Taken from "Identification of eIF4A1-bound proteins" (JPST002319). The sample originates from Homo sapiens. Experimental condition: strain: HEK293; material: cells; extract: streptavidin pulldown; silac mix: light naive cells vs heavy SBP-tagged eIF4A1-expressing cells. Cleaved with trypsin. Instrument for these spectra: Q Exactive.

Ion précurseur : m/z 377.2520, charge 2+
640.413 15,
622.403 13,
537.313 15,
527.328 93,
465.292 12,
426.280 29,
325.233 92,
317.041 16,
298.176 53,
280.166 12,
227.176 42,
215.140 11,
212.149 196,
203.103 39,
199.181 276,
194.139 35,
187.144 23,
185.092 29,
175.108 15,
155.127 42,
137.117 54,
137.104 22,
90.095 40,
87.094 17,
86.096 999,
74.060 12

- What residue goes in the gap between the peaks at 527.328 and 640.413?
  The difference is 113.085, which corresponds to leucine or isoleucine (L/I), residue mass 113.084.

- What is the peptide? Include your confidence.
  LLTTIGK[Label:13C(6)15N(2)]
Chance of being right: 99%
Close rivals: none close

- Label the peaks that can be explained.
  74.060 imm T, 86.096 imm L/I, 137.117 y(1)-H2O, 155.127 y(1), 175.108 int. TT-CO, 185.092 int. TT-H2O, 187.144 int. LT-CO, 194.139 y(2)-H2O, 199.181 a(2), 203.103 int. TT, 212.149 y(2), 215.140 int. LT, 227.176 b(2), 325.233 y(3), 426.280 y(4), 527.328 y(5), 622.403 y(6)-H2O, 640.413 y(6)